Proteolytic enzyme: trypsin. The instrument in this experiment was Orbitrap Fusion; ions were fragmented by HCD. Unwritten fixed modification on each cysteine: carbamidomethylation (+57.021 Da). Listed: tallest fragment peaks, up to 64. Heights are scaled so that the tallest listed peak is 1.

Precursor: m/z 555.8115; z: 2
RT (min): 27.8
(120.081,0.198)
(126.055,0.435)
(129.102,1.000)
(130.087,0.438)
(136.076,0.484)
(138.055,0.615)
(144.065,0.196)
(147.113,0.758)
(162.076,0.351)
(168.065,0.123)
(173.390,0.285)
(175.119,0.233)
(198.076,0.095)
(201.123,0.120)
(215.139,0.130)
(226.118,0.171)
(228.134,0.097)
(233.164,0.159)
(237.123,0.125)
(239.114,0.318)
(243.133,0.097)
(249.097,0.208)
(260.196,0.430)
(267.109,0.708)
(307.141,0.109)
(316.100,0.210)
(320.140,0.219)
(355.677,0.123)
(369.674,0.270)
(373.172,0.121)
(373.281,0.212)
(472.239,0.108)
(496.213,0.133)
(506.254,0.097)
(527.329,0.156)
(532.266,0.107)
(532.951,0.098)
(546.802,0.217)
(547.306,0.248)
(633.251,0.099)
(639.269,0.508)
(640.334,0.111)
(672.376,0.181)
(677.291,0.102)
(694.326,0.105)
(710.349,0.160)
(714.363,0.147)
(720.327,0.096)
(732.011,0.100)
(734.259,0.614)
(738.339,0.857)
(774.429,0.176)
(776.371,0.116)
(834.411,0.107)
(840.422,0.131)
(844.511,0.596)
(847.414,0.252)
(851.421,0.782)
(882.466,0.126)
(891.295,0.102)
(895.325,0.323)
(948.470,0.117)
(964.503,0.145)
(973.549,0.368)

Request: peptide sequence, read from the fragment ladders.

The precursor has m/z 555.8115 and charge 2+, which gives a neutral mass of 1109.608 Da.

Starting from water plus a proton (19.018), the y series reads from the C-terminus:
y1 147.113: +128.095 = K
y2 260.196: +113.083 = L/I
y3 373.281: +113.085 = L/I
y(n) 844.511: +471.230 = an unresolved gap
y(n) 973.549: +129.038 = E
Between the last y ion and the whole peptide (MH+): 137.07 = H

In the b series, reading runs from the N-terminus and begins at a proton (1.007):
b2 267.109: +266.102 = tentatively E + H, order unknown
b4 496.213: +229.104 = tentatively Q + T, order unknown
b5 639.269: +143.056 = E(+14.02)
b6 738.339: +99.070 = V
b7 851.421: +113.082 = L/I
b8 964.503: +113.082 = L/I
Mass difference, last b ion to MH+ minus H2O: 128.10 = K

Together the steps give HE{229.104}E[Methyl]VLLK, with each open stretch written as its mass. Any L could be I.

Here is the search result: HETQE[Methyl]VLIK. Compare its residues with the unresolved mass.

229.104: TQ, 229.106 by calculation
The peptide's calculated mass is 1109.608 Da.

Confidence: 0.90
What each peak is:
y1-H2O+ 129.102
y1-NH3+ 130.087
y1+ 147.113
internal E[Methyl]V-CO 215.139
a2+ 239.114
internal E[Methyl]V 243.133
b2-H2O+ 249.097
y2+ 260.196
b2+ 267.109
b5++ 320.140
b6++ 369.674
internal TQE[Methyl] 373.172
y3+ 373.281
internal TQE[Methyl]V 472.239
b4+ 496.213
parent-H2O++ 546.802
parent-H2O++ isotope 547.306
b5+ 639.269
a6+ 710.349
b6-H2O+ 720.327
b6+ 738.339
y7+ 844.511
b7+ 851.421
b8+ 964.503
y8+ 973.549